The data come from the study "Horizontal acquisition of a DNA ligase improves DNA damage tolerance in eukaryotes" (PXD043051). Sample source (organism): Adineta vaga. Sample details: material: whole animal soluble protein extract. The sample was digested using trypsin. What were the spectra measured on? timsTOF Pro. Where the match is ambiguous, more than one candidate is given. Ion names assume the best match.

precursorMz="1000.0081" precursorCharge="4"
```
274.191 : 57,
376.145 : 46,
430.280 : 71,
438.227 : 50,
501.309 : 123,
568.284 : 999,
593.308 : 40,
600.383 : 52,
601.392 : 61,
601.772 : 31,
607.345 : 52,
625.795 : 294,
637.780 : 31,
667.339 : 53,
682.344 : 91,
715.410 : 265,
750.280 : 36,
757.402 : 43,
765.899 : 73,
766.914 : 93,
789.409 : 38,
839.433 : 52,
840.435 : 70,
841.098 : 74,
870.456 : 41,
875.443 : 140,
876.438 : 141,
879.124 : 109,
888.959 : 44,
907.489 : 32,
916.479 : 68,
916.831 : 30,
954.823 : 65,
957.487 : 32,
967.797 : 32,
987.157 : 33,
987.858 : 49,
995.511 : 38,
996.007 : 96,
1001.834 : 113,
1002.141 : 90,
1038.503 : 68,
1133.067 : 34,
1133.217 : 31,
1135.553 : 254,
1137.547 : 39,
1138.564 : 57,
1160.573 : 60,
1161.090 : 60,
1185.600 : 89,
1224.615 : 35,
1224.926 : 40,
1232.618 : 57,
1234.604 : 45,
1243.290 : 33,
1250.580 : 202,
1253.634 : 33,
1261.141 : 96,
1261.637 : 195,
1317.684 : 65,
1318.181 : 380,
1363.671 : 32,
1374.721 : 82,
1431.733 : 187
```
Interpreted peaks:
| m/z | ion |
|---|---|
| 274.191 | y2 |
| 430.280 | y4 |
| 438.227 | y8++ |
| 501.309 | y5 |
| 568.284 | y10++ |
| 600.383 | y6 |
| 607.345 | b10-NH3++ |
| 625.795 | y11++ |
| 682.344 | y12++ |
| 715.410 | y7 |
| 757.402 | b13-NH3++ |
| 765.899 | b13++ |
| 839.433 | b14++ |
| 840.435 | b7-NH3 |
| 841.098 | b22+++ |
| 875.443 | y8 |
| 916.479 | b24+++ |
| 954.823 | b25+++ |
| 987.157 | b26+++ |
| 995.511 | precursor-H2O++++ |
| 1038.503 | y9 |
| 1133.067 | b19++ |
| 1133.217 | b29+++ |
| 1135.553 | y10 |
| 1160.573 | y21++ |
| 1232.618 | b21++ |
| 1250.580 | y11 |
| 1261.141 | b22++ |
| 1261.637 | y33+++ |
| 1317.684 | b23++ |
| 1363.671 | y12 |
| 1431.733 | b25++ |
Proposed sequence: TLIYQHTLLFGNEFPQHPQQAGIIDPYC[+57.0215]DVAGVVR
Confidence in the match: very likely
Modifications: carbamidomethylation on C28
Formula: C182H274N48O52S
Mass error: +1.0 ppm
Explained intensity: 65%
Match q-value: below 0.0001
Precursor neutral mass: 3996.003 Da